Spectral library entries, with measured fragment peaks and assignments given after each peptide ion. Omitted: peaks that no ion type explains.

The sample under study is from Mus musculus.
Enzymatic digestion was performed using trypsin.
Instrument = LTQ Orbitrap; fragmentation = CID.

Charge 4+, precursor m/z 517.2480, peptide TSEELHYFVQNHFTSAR
pk 626.635 100 y15^3
pk 655.645 41 y16^3
pk 540.607 13 y13^3
pk 583.621 11 y14^3
pk 685.335 7 y11^2
pk 189.087 6 b2
pk 603.803 4 y10^2
pk 434.235 3 y4
pk 161.092 3 a2
pk 581.303 3 y5
pk 530.269 3 y9^2
pk 447.171 2 b4
pk 300.118 2 b3-18
pk 502.912 2 y12^3
pk 509.236 2 internal-EELH
ID confidence: confident